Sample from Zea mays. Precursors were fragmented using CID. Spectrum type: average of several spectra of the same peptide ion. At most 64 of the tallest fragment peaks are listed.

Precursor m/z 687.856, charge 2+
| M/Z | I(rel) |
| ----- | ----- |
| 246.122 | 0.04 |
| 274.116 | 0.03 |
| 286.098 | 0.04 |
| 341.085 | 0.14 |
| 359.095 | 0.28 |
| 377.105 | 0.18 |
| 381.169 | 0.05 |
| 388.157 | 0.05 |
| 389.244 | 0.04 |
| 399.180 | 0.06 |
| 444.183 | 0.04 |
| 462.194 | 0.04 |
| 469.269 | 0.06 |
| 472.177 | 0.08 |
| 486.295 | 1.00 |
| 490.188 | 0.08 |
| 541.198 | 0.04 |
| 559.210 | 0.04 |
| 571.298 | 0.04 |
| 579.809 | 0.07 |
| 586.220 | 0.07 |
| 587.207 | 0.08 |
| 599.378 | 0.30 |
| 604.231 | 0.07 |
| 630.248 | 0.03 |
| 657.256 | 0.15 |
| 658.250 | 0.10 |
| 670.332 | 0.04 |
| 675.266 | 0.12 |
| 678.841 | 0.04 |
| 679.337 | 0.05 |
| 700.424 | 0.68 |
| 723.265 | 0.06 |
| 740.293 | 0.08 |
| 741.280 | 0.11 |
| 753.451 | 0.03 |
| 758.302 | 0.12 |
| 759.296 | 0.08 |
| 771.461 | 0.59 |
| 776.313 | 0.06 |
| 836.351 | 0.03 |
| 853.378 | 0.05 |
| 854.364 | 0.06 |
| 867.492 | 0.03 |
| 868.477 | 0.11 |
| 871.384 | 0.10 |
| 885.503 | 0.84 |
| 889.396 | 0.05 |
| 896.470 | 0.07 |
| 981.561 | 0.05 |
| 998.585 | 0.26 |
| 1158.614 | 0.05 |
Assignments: 389.244 is y3, 486.295 is y4, 599.378 is y5, 700.424 is y6, 771.461 is y7, 885.503 is y8, 998.585 is y9, 1158.614 is y10, 579.809 is y10^2, 377.105 is b3, 490.188 is b4, 604.231 is b5, 675.266 is b6, 776.313 is b7, 889.396 is b8, 469.269 is y4-17, 753.451 is y7-18, 867.492 is y8-18, 868.477 is y8-17, 981.561 is y9-17, 571.298 is y10-17^2, 359.095 is b3-18, 472.177 is b4-18, 586.220 is b5-18, 587.207 is b5-17, 657.256 is b6-18, 758.302 is b7-18, 871.384 is b8-18, 462.194 is a4, 678.841 is precursor-18^2, 679.337 is precursor-17^2, 246.122 is C(cam)L-28 internal, 274.116 is C(cam)L internal, 388.157 is C(cam)LN internal, 658.250 is b6-18+i, 759.296 is b7-18+i
First choice: ESC(cam)LNATIPTIR (very high, 99%)
Backbone bonds with an ion: 8 of 11